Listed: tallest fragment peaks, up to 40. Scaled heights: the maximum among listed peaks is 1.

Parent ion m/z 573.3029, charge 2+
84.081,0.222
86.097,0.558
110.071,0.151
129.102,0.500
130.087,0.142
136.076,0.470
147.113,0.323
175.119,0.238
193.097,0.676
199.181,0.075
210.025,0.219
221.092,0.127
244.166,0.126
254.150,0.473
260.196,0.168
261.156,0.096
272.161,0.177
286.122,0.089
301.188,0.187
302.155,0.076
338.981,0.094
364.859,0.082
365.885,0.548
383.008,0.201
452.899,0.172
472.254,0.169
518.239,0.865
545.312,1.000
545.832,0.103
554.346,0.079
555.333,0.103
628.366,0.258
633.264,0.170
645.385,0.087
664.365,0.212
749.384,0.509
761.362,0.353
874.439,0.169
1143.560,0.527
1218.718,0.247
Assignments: 147.113 = y_1 | 261.156 = y_2 | 518.239 = y_4 | 633.264 = y_5 | 761.362 = y_6 | 874.439 = y_7 | 272.161 = b_3 | 628.366 = b_6 | 129.102 = y_1-H2O | 130.087 = y_1-NH3 | 254.150 = b_3-H2O | 244.166 = a_3 | 84.081 = immonium K-NH3 | 86.097 = immonium L/I
Possible sequences:
1) GTLIKDPC[+57.0215]NK - very strong, 99%
Elemental formula: C48H84N14O16S
Intensity explained: 40%
Cleavages seen: 6 of 9
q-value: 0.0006
Neutral mass: 1144.591 Da
Order not shown by the fragments: G1-L3, P7-C8

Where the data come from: Peptides were generated by digestion with trypsin. Data acquired on Q Exactive Plus.